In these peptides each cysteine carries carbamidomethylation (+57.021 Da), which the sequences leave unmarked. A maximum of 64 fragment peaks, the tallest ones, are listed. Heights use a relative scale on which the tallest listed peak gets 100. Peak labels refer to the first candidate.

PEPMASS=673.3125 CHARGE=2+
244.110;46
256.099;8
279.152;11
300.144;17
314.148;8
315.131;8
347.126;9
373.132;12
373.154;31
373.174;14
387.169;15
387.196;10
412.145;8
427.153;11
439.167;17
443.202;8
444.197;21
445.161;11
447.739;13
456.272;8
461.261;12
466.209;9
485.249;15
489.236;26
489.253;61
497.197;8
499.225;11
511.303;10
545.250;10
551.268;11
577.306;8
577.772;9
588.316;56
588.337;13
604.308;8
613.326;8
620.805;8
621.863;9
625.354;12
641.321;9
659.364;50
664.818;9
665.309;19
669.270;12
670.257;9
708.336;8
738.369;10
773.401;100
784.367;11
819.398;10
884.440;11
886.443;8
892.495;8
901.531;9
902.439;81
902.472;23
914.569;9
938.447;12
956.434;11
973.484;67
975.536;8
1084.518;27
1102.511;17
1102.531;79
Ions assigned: 244.110 [b2] | 315.131 [internal AEN] | 373.154 [b3] | 387.169 [internal WEA] | 387.196 [y7^2] | 443.202 [y8-17^2] | 444.197 [b4] | 489.236 [y4] | 588.316 [y5] | 659.364 [y6] | 669.270 [b6-18] | 670.257 [b6-17] | 773.401 [y7] | 884.440 [y8-18] | 902.439 [y8] | 956.434 [y9-17] | 973.484 [y9] | 1084.518 [y10-18] | 1102.511 [y10]
Candidates, best first: {"GWEAENAVENAR": 0.99}
Mods: none
Monoisotopic mass: 1344.6058 Da
Mass error: +3.4 ppm
Share of listed intensity explained: 50%
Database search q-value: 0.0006
Neutral mass: 1344.610 Da
Cleavage: one end was not made by the enzyme

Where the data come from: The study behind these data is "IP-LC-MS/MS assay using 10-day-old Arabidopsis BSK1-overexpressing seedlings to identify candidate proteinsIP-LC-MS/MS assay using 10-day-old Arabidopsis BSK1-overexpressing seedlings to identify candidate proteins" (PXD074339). Organism(s): Arabidopsis thaliana. Digestion was done with trypsin. Run on timsTOF Pro, fragmented with CID.